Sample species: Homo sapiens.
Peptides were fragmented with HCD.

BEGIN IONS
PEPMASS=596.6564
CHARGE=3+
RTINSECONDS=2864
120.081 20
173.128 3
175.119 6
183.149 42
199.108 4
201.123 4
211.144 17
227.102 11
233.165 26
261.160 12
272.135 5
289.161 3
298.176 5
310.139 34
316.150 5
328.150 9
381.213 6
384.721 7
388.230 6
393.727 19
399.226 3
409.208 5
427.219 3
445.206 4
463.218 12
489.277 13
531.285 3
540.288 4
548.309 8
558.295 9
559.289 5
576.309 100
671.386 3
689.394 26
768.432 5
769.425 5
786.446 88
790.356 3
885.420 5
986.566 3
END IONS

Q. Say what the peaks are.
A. Imm-F = 120.081, int. LS-CO = 173.128, y1 = 175.119, int. IP-CO = 183.149, int. PE-CO = 199.108, int. LS = 201.123, int. IP = 211.144, int. PE = 227.102, a2 = 233.165, b2 = 261.160, y2-NH3 = 272.135, y2 = 289.161, int. TVP = 298.176, int. PET-H2O = 310.139, int. LSD = 316.150, int. PET = 328.150, y7-H2O^2 = 384.721, y3 = 388.230, y7^2 = 393.727, int. PLST = 399.226, int. PETV = 427.219, b4-H2O = 445.206, b4 = 463.218, y4 = 489.277, b5-H2O = 558.295, y6-H2O = 671.386, y6 = 689.394, y7-H2O = 768.432, y7-NH3 = 769.425, y7 = 786.446, y9 = 986.566

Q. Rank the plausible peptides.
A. FLSDIPETVPLSTVNR 99%

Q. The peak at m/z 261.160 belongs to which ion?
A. The ion b2 gives the peak at m/z 261.160; it corresponds to the first 2 residues (FL), charge 1+.

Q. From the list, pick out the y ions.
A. y1, y2, y3, y4, y6, y7 and y9.